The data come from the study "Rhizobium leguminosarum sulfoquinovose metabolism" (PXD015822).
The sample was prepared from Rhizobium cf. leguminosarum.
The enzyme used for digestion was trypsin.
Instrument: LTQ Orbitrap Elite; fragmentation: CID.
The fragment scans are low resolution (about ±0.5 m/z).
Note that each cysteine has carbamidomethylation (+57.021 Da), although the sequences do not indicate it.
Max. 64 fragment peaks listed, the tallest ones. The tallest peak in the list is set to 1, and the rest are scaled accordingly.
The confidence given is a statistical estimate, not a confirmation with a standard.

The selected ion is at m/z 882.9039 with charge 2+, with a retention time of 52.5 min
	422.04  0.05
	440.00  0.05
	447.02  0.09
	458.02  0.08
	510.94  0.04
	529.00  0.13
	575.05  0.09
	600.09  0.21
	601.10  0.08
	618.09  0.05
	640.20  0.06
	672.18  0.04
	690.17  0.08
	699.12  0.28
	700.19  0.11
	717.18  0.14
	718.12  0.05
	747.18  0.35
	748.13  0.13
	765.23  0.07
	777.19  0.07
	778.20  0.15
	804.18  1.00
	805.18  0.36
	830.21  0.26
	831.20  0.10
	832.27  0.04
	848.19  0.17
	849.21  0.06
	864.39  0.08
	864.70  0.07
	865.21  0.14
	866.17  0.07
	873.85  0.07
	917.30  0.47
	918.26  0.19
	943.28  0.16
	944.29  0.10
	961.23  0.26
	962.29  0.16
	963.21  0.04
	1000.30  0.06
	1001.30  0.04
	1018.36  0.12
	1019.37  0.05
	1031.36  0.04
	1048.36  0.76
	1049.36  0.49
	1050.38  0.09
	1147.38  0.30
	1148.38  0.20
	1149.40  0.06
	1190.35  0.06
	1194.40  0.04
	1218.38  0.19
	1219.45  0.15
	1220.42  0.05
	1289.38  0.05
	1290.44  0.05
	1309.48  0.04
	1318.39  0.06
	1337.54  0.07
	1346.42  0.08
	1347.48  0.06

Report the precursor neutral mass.
1763.793 Da, obtained as 2 × (m/z − 1.00728).

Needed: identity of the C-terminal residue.
Arginine, i.e. R.

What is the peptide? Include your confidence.
* EGMTGAAVMLGGDQSANR [0.99]

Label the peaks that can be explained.
| m/z | ion |
|---|---|
| 447.02 | y4 |
| 458.02 | b5-H2O |
| 529.00 | b6-H2O |
| 575.05 | y5 |
| 600.09 | b7-H2O |
| 601.10 | b7-H2O iso1 |
| 618.09 | b7 |
| 672.18 | y6-H2O |
| 690.17 | y6 |
| 699.12 | b8-H2O |
| 700.19 | b8-H2O iso1 |
| 717.18 | b8 |
| 718.12 | b8 iso1 |
| 747.18 | y7 |
| 748.13 | y7 iso1 |
| 804.18 | y8 |
| 805.18 | y8 iso1 |
| 830.21 | b9-H2O |
| 831.20 | b9-H2O iso1 |
| 848.19 | b9 |
| 849.21 | b9 iso1 |
| 873.85 | parent-H2O++ |
| 917.30 | y9 |
| 918.26 | y9 iso1 |
| 943.28 | b10-H2O |
| 944.29 | b10-H2O iso1 |
| 961.23 | b10 |
| 962.29 | b10 iso1 |
| 1000.30 | b11-H2O |
| 1018.36 | b11 |
| 1019.37 | b11 iso1 |
| 1031.36 | y10-NH3 |
| 1048.36 | y10 |
| 1049.36 | y10 iso1 |
| 1147.38 | y11 |
| 1148.38 | y11 iso1 |
| 1190.35 | b13 |
| 1218.38 | y12 |
| 1219.45 | y12 iso1 |
| 1289.38 | y13 |
| 1318.39 | b14 |
| 1346.42 | y14 |
| 1347.48 | y14 iso1 |

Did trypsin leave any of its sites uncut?
Zero missed sites.